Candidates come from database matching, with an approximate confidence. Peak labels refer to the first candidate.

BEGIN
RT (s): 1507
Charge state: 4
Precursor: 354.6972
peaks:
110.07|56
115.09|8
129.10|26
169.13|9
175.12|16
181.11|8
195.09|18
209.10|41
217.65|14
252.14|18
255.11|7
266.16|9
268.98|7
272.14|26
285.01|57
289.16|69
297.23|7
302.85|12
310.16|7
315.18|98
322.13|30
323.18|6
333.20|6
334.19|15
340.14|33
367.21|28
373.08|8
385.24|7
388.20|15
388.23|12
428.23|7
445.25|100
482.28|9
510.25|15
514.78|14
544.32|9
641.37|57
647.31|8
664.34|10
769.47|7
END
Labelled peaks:
y1 +R	175.12
y2 +N	289.16
y3 +V	388.23
y4 +G	445.25
y5 +V	544.32
y6 +P	641.37
y7 +K	769.47
y7²⁺	385.24
y8³⁺ +H	302.85
y9²⁺ +G	482.28
b2 +HA	209.10
b3 +M	340.14
b5 +LG	510.25
b6 +H	647.31
b7²⁺ +K	388.20
b10²⁺ +PVG	514.78
y2-NH3	272.14
y4-NH3	428.23
b3-H2O	322.13
a2	181.11
internal GH	195.09
internal HK	266.16
internal GHK	323.18
Imm-H	110.07
Sequence: HAMLGHKPVGVNR, probability 0.99
Molecular formula: C61H102N22O15S | Calculated monoisotopic mass: 1414.7616 Da | Precursor error: -1.3 ppm | Backbone bonds with an ion: 11 of 12 | Protein match: MRG/MORF4L-binding protein (MRGBP, Q9NV56) | Protein's organism: Homo sapiens | Observed mass: 1414.760 Da | Residues whose order the peaks leave open: H1-A2

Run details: This sample is of Homo sapiens origin. Fragmentation technique: HCD.